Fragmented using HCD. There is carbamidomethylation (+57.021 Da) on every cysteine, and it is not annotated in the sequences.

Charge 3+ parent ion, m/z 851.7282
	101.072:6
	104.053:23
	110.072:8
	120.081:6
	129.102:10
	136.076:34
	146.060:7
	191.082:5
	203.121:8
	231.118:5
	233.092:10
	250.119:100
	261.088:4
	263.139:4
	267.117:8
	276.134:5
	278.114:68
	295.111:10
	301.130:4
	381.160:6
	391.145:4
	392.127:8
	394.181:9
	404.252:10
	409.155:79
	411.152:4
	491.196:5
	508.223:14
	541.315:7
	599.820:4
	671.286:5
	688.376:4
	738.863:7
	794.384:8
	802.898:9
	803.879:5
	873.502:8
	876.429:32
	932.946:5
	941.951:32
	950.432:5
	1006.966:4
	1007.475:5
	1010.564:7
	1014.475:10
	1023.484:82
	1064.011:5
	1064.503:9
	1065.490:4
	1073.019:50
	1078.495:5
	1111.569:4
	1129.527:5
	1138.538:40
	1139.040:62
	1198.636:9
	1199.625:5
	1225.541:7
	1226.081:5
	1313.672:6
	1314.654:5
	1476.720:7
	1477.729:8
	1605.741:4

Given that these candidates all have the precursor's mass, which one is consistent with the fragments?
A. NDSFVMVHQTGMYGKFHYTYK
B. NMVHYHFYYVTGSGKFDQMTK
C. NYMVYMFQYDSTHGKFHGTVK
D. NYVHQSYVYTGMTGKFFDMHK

(C)

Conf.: firm, 99%
Labelled peaks: Imm-Q = 101.072; Imm-M = 104.053; Imm-H = 110.072; Imm-F = 120.081; y1-18 = 129.102; Imm-Y = 136.076; internal MV-28 = 203.121; internal MV = 231.118; a2 = 250.119; b2-17 = 261.088; internal VY = 263.139; internal YM-28 = 267.117; internal FQ = 276.134; b2 = 278.114; internal YM = 295.111; a3 = 381.160; b3-18 = 391.145; b3-17 = 392.127; internal YMV = 394.181; y4 = 404.252; b3 = 409.155; b4-17 = 491.196; b4 = 508.223; y5 = 541.315; y11^2+ = 599.820; b5 = 671.286; y6 = 688.376; y13^2+ = 738.863; y14-17^2+ = 794.384; y14^2+ = 802.898; y8 = 873.502; y15^2+ = 876.429; y16-18^2+ = 932.946; y16^2+ = 941.951; y9 = 1010.564; y17-18^2+ = 1014.475; y17^2+ = 1023.484; y18-18^2+ = 1064.011; y18-17^2+ = 1064.503; y18^2+ = 1073.019; y19-18^2+ = 1129.527; y19^2+ = 1138.538; y19^2+ isotope = 1139.040; y11 = 1198.636; y12 = 1313.672; y13 = 1476.720; y13 isotope = 1477.729